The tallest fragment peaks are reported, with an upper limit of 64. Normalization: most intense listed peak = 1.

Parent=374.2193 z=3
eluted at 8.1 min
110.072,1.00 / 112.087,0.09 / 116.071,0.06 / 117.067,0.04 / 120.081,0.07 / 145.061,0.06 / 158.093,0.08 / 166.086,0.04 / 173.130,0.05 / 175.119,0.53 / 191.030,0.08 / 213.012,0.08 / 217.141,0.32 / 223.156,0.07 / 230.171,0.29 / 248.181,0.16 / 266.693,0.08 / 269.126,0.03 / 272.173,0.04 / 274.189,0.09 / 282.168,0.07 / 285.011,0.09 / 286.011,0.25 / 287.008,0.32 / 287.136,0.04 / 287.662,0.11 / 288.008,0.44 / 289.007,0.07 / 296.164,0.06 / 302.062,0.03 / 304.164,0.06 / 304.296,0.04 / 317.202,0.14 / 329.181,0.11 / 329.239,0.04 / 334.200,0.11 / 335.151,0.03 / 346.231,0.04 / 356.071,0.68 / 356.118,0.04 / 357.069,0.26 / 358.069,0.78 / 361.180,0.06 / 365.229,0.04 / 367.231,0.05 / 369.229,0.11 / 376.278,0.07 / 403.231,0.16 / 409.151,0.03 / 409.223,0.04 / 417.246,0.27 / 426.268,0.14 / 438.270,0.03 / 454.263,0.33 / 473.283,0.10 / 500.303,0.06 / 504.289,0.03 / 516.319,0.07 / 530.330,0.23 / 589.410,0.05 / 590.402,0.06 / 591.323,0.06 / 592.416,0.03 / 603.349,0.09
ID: (+229.16)-SHHILER
Assignment confidence: secure
Other candidates: none in contention
Mods: a TMT 6/10/11-plex tag on the N-terminus; Error: +0.8 ppm; Measured neutral mass: 1119.636 Da
Annotated peaks: imm H (110.072), y1 (175.119), b2 (454.263), intact tag (230.171), y3 (417.246), y4 (530.330), a2 (426.268), b1 (317.202), y5^2+ (334.200), imm R-NH3 (112.087), y1-NH3 (158.093), y2 (304.164), b3^2+ (296.164), b3 (591.323), y2-NH3 (287.136)

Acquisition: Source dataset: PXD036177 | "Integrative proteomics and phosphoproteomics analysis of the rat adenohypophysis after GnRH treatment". Sample origin: Rattus norvegicus. Experimental condition: material: adenohypophysis; multiplexed conditions: negative control and GnRH (gonadorelin) treated. Protein cleavage by trypsin. Spectra were acquired by HCD fragmentation; the instrument was Q Exactive HF.